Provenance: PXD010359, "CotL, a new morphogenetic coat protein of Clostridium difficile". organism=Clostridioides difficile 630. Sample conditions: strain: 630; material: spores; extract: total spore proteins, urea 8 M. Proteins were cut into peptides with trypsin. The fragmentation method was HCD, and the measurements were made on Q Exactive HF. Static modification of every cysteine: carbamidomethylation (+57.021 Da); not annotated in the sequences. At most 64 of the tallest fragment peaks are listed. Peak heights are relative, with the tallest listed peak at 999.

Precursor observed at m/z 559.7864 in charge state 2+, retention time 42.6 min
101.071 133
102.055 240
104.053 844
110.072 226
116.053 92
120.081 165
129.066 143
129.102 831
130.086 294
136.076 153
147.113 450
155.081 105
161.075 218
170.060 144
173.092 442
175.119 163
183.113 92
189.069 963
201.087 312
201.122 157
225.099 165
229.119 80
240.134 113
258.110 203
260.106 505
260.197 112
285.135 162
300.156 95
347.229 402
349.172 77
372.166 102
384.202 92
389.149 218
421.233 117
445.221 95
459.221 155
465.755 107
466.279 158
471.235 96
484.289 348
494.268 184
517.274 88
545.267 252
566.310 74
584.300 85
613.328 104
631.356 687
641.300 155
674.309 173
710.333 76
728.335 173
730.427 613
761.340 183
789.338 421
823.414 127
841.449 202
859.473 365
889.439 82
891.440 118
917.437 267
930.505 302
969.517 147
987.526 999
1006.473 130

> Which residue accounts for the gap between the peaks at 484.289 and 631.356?
The spacing comes out at 147.067. That corresponds to phenylalanine (F), residue mass 147.068.

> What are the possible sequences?
MGAEVFHSLK [high, 99%]

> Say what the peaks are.
- 147.113: y1
- 260.197: y2
- 347.229: y3
- 484.289: y4
- 631.356: y5
- 730.427: y6
- 859.473: y7
- 930.505: y8
- 465.755: y8 2+
- 987.526: y9
- 494.268: y9 2+
- 189.069: b2
- 260.106: b3
- 389.149: b4
- 129.102: y1-H2O
- 130.086: y1-NH3
- 466.279: y4-H2O
- 421.233: y7-H2O 2+
- 969.517: y9-H2O
- 161.075: a2
- 101.071: int(GA-CO)
- 129.066: int(GA)
- 173.092: int(AE-CO)
- 183.113: int(SL-H2O)
- 201.087: int(AE)
- 201.122: int(SL)
- 225.099: int(HS)
- 229.119: int(EV)
- 258.110: int(GAE)
- 285.135: int(FH)
- 300.156: int(AEV)
- 372.166: int(FHS)
- 384.202: int(VFH)
- 471.235: int(VFHS)
- 102.055: E immonium
- 104.053: M immonium
- 110.072: H immonium
- 120.081: F immonium